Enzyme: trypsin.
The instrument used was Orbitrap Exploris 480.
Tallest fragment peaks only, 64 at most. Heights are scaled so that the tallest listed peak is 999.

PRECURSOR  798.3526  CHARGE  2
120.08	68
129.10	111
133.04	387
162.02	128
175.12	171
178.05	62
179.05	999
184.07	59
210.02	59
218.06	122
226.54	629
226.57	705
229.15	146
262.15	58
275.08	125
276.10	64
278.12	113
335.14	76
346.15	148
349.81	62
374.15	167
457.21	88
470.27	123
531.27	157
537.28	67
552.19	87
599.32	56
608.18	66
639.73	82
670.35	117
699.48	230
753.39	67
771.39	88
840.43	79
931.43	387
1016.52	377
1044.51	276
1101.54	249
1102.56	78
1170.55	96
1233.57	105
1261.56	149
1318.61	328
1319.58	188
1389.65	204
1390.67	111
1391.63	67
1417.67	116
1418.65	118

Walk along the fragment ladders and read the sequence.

A neutral mass of 1594.691 Da follows from the precursor at m/z 798.3526 with charge 2+.

From the C-terminus, the y series, with water plus one proton (19.018) as its origin:
y1 179.05: +160.03 = C(+57.02)
y2 278.12: +99.07 = V
y3 335.14: +57.02 = G
y5 552.19: +217.05 = a gap that may be C(+57.02) + G (this step gives no order)
From the last y ion to the whole peptide (MH+): 1043.51 = residues not identified by this step

The b ions, taken from the N-terminus, build up from a proton (1.007):
b? 470.27: +469.26 = residues not identified by this step
b? 599.32: +129.05 = E
b? 670.35: +71.03 = A
b? 771.39: +101.04 = T
b? 931.43: +160.04 = C(+57.02)
b? 1044.51: +113.08 = L/I
b? 1101.54: +57.03 = G
b? 1261.56: +160.02 = C(+57.02)
b? 1417.67: +156.11 = maybe R
Mass difference, last b ion to MH+ minus H2O: 160.02 = C(+57.02)

Sequence with mass gaps: [469.26 Da]EATC[Carbamidomethyl]LGC[Carbamidomethyl]GVC[Carbamidomethyl]. Each L may be isoleucine.

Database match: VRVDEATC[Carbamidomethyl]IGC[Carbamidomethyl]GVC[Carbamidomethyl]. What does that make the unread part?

The gap of 469.26 is VRVD, calculated 469.265.
The whole peptide comes to 1594.690 Da, against 1594.691 measured.

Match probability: 0.99
Peak labels: y1+ = 179.05; y2+ = 278.12; y3+ = 335.14; y5+ = 552.19; b4+ = 470.27; b5+ = 599.32; b6+ = 670.35; b7+ = 771.39; b8+ = 931.43; b9+ = 1044.51; b10+ = 1101.54; b11+ = 1261.56; b12+ = 1318.61; b13+ = 1417.67; b7-H2O+ = 753.39; b8-H2O++ = 457.21; a9+ = 1016.52; a11+ = 1233.57; internal GC[Carbamidomethyl]G = 275.08; internal GC[Carbamidomethyl]GV = 374.15; Imm-C(cam) = 133.04